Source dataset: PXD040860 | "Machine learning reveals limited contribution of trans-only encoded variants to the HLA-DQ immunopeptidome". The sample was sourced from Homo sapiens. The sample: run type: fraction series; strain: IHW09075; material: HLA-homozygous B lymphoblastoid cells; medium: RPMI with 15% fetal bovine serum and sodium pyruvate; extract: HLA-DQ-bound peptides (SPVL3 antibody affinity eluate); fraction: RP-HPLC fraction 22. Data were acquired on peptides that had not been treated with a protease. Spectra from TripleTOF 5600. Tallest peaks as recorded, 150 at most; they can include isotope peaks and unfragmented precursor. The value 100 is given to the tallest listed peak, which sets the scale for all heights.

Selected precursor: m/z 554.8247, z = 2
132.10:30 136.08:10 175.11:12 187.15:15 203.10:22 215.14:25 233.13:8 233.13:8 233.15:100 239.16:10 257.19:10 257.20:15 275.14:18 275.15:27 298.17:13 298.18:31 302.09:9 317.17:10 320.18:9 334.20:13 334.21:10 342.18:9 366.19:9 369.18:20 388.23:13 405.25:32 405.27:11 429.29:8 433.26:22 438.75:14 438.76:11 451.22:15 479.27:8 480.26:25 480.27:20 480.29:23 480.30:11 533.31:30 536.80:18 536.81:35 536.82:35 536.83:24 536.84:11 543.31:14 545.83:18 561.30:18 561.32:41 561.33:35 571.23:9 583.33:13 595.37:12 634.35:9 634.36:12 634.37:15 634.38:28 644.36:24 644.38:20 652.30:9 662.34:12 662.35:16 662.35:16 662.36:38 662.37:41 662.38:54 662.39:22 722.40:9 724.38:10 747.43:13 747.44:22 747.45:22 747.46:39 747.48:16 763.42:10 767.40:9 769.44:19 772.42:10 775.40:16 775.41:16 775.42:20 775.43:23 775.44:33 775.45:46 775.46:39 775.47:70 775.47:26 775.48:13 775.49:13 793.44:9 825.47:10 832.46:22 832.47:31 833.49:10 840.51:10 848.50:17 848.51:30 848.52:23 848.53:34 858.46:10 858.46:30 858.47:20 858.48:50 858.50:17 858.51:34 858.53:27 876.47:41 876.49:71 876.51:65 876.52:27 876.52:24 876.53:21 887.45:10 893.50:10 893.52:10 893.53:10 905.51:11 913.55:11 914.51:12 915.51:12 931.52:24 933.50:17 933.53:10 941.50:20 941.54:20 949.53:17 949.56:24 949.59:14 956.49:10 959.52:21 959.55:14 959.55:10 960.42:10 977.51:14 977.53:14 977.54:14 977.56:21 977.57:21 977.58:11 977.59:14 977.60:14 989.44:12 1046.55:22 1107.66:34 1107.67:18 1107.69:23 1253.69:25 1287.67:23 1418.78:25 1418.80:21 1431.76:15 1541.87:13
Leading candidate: RYLQTLTTI, 0.90
PTMs: none | Mass error: +5.4 ppm | Intensity explained: 23% | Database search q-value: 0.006 | Protein: Stomatin (STOM, P27105) | Residues: 251-259 | Species: Homo sapiens | Neutral mass: 1107.635 Da
Assigned peaks: 132.10 [y1], 136.08 [immonium Y], 215.14 [y2-H2O], 233.15 [y2], 320.18 [b2], 334.20 [y3], 388.23 [b6++], 405.25 [a3], 433.26 [b3], 438.75 [b7++], 480.27 [b8-H2O++], 543.31 [b4-H2O], 545.83 [p-H2O++], 561.32 [b4], 634.37 [a5], 644.36 [b5-H2O], 662.36 [b5], 747.45 [a6], 772.42 [y7-NH3], 775.45 [b6], 848.50 [a7], 858.48 [b7-H2O], 876.49 [b7], 949.56 [a8], 959.52 [b8-H2O], 977.54 [b8]